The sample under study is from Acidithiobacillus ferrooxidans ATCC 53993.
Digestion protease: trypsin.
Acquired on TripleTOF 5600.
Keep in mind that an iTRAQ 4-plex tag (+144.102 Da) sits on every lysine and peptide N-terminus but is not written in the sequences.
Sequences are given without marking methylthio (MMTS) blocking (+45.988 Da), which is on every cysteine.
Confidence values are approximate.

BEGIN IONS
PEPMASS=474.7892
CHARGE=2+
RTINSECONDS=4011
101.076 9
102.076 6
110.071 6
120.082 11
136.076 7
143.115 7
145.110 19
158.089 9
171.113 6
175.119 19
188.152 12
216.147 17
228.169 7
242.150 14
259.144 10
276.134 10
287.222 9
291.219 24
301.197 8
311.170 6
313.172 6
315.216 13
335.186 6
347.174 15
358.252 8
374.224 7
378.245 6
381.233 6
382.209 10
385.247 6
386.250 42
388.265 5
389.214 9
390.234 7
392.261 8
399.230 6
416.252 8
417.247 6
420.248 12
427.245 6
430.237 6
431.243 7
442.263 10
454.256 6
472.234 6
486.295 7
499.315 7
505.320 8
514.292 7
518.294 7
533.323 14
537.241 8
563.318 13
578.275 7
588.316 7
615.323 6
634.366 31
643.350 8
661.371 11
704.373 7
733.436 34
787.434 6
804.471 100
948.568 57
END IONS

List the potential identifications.
AVAFQLR
ID confidence: 0.99

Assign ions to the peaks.
ion	m/z
y_1+	175.119
y_5+	634.366
y_6+	733.436
b_1+	216.147
b_2+	315.216
b_3+	386.250
b_4+	533.323
b_5+	661.371
y_3-NH3+	399.230
a_1+	188.152
a_2+	287.222
a_3+	358.252
AFQ internal	347.174
immonium F	120.082
intact tag	145.110

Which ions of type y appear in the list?
y1, y5 and y6.

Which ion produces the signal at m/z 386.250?
At m/z 386.250: b_3+, corresponding to the first 3 residues (AVA), charge 1+.

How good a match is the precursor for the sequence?
Theory gives m/z 474.7910; the error is then -3.8 ppm.

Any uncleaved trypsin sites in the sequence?
Zero.